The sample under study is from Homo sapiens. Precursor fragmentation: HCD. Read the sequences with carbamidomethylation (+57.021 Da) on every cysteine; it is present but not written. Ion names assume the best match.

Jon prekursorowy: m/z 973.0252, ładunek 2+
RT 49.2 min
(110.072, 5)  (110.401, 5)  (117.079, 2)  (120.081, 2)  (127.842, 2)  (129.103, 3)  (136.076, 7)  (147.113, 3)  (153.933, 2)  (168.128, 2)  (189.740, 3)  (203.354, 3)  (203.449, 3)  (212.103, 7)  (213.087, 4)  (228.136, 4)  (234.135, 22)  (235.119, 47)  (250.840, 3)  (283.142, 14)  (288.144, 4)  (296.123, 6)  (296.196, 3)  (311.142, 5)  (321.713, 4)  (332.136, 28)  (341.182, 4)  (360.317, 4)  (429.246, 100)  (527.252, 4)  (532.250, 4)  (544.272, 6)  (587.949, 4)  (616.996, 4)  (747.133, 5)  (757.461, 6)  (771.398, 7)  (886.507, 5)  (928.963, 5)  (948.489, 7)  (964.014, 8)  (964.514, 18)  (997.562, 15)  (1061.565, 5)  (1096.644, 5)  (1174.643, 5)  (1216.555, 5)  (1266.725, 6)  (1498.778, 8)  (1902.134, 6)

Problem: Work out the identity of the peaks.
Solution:
- 147.113: y1 +K
- 429.246: y4 +PNA
- 544.272: y5 +D
- 771.398: y7 +NI
- 997.562: y9 +LI
- 1096.644: y10 +V
- 1266.725: y12 +GL
- 235.119: b2 +HP
- 948.489: b9
- 1061.565: b10 +L
- 1174.643: b11 +I
- 129.103: y1-H2O
- 527.252: y5-NH3
- 332.136: b3-H2O
- 532.250: b5-H2O
- 1498.778: b14-H2O
- 964.014: precursor-H2O++
- 964.514: precursor-NH3++
- 212.103: internal-PN
- 213.087: internal-PD
- 228.136: internal-IN
- 283.142: internal-PNA
- 110.072: imm(H)

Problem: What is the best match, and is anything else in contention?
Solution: HPDTVEGLVLINIDPNAK (0.99)